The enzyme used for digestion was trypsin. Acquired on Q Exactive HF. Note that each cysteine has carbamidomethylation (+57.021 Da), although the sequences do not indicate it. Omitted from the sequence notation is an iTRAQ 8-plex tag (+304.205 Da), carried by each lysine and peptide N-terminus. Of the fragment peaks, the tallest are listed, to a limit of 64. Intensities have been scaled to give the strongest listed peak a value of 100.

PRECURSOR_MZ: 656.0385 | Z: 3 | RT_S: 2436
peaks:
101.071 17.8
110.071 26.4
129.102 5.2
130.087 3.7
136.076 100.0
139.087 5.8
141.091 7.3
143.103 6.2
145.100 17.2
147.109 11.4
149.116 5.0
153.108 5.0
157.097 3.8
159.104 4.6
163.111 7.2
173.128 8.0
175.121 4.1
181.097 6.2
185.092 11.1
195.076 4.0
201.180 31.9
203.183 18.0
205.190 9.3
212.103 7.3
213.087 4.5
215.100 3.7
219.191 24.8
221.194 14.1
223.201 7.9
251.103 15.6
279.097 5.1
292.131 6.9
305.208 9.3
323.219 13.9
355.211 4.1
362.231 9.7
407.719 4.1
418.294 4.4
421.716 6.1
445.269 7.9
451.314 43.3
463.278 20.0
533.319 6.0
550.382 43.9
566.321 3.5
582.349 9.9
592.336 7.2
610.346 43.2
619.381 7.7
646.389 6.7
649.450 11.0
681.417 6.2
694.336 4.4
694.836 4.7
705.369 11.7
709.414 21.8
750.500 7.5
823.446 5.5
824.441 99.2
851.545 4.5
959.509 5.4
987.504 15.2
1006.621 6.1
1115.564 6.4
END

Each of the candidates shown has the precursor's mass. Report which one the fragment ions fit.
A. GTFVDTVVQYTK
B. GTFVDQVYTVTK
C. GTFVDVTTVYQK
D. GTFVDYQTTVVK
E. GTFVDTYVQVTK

(D)

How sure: confident, 99%
What each peak is: y1 +K (451.314), y2 +V (550.382), y3 +V (649.450), y4 +T (750.500), y5 +T (851.545), b1 +G (362.231), b2 +T (463.278), b3 +F (610.346), b4 +V (709.414), b5 +D (824.441), b6 +Y (987.504), b7 +Q (1115.564), b2-H2O (445.269), b3-H2O (592.336), a3 (582.349), a4 (681.417), a6 (959.509), internal VD (215.100), internal DY-CO (251.103), internal DY (279.097), imm(Q) (101.071), imm(Y) (136.076), tag ion (305.208)